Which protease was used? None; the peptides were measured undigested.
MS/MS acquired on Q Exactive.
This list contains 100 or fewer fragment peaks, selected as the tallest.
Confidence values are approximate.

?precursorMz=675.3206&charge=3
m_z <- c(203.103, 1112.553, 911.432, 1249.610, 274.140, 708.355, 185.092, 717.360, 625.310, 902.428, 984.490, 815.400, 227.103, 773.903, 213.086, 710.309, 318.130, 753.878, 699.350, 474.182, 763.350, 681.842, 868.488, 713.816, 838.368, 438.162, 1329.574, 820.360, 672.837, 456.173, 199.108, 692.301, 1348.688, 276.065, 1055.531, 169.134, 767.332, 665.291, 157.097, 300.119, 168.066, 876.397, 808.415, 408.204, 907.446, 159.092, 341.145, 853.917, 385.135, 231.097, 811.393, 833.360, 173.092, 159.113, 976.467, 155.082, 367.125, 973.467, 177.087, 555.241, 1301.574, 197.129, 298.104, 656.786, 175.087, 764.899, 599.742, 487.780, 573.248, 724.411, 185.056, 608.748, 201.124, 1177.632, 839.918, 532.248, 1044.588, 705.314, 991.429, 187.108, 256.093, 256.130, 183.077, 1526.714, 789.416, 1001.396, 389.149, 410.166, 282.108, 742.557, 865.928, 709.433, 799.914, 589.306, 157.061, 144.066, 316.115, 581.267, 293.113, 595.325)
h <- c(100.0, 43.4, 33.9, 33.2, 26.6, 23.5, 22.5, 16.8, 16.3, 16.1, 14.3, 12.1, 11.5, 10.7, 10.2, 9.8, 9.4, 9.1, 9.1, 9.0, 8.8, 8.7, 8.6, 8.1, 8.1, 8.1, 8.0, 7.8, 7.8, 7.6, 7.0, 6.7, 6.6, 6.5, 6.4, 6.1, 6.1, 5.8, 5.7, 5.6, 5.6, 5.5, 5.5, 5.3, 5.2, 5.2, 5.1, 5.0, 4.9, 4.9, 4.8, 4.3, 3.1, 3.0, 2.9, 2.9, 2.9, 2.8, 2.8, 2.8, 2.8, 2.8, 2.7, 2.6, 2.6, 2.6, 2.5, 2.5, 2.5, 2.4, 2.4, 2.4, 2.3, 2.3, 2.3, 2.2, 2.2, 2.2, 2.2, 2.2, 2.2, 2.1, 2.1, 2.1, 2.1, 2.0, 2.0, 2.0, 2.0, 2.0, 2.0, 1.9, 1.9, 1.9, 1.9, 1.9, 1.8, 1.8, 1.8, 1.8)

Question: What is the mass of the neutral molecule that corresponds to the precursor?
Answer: 2022.940 Da [(m/z − 1.00728) × 3].

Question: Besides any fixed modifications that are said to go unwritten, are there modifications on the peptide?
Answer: Yes, the peptide carries carbamidomethylation on C17.

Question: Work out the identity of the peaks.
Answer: a2 (173.092); b2-H2O (183.077); y2-H2O (185.092); internal-LS (201.124); y2 (203.103); internal-DP (213.086); internal-C[+57.0215]D (276.065); b3-H2O (298.104); y3-H2O (300.119); b3 (316.115); y3 (318.130); b4-H2O (385.135); internal-LC[+57.0215]D (389.149); b5-H2O (456.173); b5 (474.182); b6-H2O (555.241); b6 (573.248); b14-H2O++ (672.837); b14++ (681.842); b7-H2O (692.301); b15-H2O++ (708.355); b7 (710.309); b15++ (717.360); b16-H2O++ (764.899); b8 (767.332); b16++ (773.903); b9-H2O (820.360); b9 (838.368); b17++ (853.917); b18-H2O++ (902.428); b18++ (911.432)

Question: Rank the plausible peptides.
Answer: {"EADSAVHGAPRALSALC[+57.0215]DPS": 0.99}

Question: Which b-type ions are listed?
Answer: b3, b5, b6, b7, b8, b9, b14, b15, b16, b17 and b18.

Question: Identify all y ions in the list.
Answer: y2 and y3.

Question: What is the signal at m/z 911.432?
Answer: Peak at m/z 911.432, assigned b18++: the first 18 residues (EADSAVHGAPRALSALCD), charge 2+.

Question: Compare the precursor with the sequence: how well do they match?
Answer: theoretical_mz=675.3216; error=-1.4 ppm.